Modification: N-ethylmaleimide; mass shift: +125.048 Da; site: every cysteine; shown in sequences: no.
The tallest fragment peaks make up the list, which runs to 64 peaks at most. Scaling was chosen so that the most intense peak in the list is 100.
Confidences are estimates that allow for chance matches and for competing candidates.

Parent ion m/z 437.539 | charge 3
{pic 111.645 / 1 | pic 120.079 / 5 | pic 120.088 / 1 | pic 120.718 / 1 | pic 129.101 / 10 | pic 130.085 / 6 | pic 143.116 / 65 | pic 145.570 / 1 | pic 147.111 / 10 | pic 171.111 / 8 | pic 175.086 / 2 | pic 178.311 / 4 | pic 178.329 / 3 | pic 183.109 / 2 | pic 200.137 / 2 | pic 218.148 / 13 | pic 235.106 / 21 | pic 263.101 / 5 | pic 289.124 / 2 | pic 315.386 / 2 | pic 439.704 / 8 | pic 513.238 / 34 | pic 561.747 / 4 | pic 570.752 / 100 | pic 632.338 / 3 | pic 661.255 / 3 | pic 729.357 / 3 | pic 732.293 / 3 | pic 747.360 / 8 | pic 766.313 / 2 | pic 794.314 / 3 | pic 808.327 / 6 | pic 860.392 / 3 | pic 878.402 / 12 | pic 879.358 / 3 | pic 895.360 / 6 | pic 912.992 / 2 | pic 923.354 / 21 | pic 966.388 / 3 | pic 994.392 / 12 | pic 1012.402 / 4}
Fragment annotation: y1 +K = 147.111, y2 +A = 218.148, y5 +REE = 632.338, y6 +D = 747.360, y7 +M = 878.402, y7²⁺ = 439.704, y8²⁺ +F = 513.238, y9²⁺ +D = 570.752, b2 +GL = 171.111, y1-H2O = 129.101, y1-NH3 = 130.085, y2-H2O = 200.137, y6-H2O = 729.357, y7-H2O = 860.392, y9-H2O²⁺ = 561.747, b6-H2O = 661.255, a2 = 143.116, int DF-CO = 235.106, int DF = 263.101, immonium F = 120.079
Best match: GLDFMDREEAK (secure, 99%)
PTMs: none | Elemental formula: C55H87N15O20S | Calculated mass: 1309.5973 Da | Matched intensity: 79% | Bond coverage: 7 of 10 | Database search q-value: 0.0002

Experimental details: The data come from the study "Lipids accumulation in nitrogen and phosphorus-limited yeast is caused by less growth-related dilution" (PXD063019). The study's record names Yarrowia lipolytica and Rhodotorula toruloides. Sample conditions: strain: IFO0880; material: cells; method: label-free data-dependent acquisition, Orbitrap Fusion Lumos. Peptides were generated by digestion with trypsin. Fragmentation mode: HCD.